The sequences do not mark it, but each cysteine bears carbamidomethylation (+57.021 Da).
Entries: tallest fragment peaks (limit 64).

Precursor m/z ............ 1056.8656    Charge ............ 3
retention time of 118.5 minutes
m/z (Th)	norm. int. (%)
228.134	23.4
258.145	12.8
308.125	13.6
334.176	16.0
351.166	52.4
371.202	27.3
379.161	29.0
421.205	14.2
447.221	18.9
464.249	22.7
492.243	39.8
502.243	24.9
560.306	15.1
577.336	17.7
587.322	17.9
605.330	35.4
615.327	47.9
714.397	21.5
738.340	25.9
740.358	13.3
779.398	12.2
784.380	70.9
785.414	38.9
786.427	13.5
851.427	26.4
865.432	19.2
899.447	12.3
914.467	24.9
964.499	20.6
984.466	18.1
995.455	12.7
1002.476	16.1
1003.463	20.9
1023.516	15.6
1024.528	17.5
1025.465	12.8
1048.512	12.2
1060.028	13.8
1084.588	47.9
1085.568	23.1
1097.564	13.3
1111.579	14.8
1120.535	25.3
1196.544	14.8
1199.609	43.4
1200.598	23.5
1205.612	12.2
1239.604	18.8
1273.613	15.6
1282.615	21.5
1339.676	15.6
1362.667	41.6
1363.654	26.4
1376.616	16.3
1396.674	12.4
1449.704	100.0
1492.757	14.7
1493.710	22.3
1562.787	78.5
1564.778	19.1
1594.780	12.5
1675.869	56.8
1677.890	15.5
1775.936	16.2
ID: ASGYLLSSGVDGEGTVILSYDGLEAVLMHSK
Confidence: 99%
Runners-up: nothing close
Molecular formula: C139H222N34O48S
Calculated monoisotopic mass: 3167.5696 Da
Precursor mass error: +1.7 ppm
Bonds covered: 16 of 30
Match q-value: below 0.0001
Protein: Enzyme involved in biofilm formation (BATR1942_13405, A0ABM5M0D0)
Protein positions: 200-230
Organism: Bacillus atrophaeus
Measured neutral mass: 3167.575 Da
Interpreted peaks:
258.145 int. GTV
308.125 int. SGY
334.176 int. GYL
351.166 a4
371.202 y3
379.161 b4
421.205 int. SGYL
464.249 a5
492.243 b5
502.243 y4
577.336 a6
587.322 b6-H2O
605.330 b6
615.327 y5
714.397 y6
779.398 b8
914.467 y8
1060.028 y20 2+
1084.588 y10
1199.609 y11
1273.613 y25-H2O 2+
1282.615 y25 2+
1362.667 y12
1376.616 b15-H2O
1449.704 y13
1493.710 b16
1562.787 y14
1675.869 y15

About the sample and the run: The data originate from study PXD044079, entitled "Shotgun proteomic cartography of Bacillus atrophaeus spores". The biological material was derived from Bacillus atrophaeus ATCC 9372. Sample conditions: strain: ATCC 9372; material: spores; extract: SDS-PAGE single band, trypsin digest. Digested with trypsin. The mass spectrometer was Q Exactive HF.